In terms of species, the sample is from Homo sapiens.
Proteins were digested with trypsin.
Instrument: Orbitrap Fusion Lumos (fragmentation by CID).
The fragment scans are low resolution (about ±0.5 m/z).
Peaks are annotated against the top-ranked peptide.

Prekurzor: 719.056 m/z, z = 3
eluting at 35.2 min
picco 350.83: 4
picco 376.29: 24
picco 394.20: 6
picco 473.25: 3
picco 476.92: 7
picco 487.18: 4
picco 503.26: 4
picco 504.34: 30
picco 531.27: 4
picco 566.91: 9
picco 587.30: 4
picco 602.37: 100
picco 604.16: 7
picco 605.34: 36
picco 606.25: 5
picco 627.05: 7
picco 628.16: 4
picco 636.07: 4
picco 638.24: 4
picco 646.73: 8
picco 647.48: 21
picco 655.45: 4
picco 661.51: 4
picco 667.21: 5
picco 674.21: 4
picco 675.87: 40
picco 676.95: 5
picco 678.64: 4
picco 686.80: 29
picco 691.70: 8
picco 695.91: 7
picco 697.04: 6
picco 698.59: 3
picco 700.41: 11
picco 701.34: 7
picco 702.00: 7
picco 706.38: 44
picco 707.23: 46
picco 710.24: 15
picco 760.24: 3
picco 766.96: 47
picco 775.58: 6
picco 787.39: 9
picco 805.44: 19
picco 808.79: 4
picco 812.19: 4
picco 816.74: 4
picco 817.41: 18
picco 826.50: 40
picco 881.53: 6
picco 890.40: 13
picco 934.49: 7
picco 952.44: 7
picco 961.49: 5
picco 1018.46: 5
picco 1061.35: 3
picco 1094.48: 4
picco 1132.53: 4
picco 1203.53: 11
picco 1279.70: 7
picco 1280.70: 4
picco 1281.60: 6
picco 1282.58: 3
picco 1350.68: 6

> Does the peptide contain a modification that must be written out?
Yes. Modification list: a TMT 6/10/11-plex tag on the N-terminus, oxidation on M5 and a TMT 6/10/11-plex tag on K15.

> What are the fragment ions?
602.37: b9++, 766.96: b12-H2O++, 675.87: b10++, 826.50: b13++, 605.34: y3+, 504.34: y2+, 376.29: y1+, 805.44: y5+, 817.41: b13-H2O++, 710.24: b11-H2O++, 890.40: b6+, 1203.53: b9+, 700.41: y4-H2O+, 787.39: y5-H2O+, 566.91: b8++, 952.44: y6+, 934.49: y6-H2O+, 701.34: y4-H2O+ isotope, 1350.68: b10+, 1018.46: b7+, 606.25: y3+ isotope, 587.30: y3-H2O+, 1132.53: b8+

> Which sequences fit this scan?
[TMT6plex]-VGELM[Oxidation]DQNAFSLTQK[TMT6plex]
Assignment confidence: secure